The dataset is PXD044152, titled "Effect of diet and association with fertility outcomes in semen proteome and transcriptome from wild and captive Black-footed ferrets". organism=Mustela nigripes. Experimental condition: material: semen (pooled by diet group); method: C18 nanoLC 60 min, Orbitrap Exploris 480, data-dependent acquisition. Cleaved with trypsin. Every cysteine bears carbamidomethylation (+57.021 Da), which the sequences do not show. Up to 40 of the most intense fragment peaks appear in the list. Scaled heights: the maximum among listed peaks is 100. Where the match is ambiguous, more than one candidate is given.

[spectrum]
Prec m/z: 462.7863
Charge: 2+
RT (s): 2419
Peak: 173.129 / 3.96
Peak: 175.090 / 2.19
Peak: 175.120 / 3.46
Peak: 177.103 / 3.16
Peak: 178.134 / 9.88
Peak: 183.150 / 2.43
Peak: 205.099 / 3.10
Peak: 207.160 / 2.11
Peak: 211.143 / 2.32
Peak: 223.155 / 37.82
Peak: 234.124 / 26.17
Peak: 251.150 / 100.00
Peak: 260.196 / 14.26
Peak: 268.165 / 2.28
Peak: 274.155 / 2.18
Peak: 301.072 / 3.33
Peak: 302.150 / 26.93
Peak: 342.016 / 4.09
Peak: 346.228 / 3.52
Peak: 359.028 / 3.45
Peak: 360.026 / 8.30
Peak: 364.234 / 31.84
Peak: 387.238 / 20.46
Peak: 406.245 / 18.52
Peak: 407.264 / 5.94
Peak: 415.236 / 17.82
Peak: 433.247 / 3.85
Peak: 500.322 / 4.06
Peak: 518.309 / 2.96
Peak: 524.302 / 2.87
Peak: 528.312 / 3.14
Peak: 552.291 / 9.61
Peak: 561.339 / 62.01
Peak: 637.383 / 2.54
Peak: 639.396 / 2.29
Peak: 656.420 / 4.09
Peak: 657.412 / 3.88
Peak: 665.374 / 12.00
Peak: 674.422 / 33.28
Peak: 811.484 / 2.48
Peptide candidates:
#1 LHLPGFLK [98%]
Mods: none; Formula: C46H73N11O9; Monoisotopic mass: 923.5593 Da; Error: -1.3 ppm; Observed mass: 923.558 Da; Specificity: one end was not made by the enzyme
Marked peaks: int GF-CO 177.103, int LP-CO 183.150, int GF 205.099, int LP 211.143, a2+ 223.155, b2+ 251.150, y2+ 260.196, int LPG 268.165, int PGF 302.150, b3-H2O+ 346.228, b3+ 364.234, y7++ 406.245, y3+ 407.264, int LPGF 415.236, b5+ 518.309, y5+ 561.339, a6+ 637.383, b6+ 665.374, y6+ 674.422, y7+ 811.484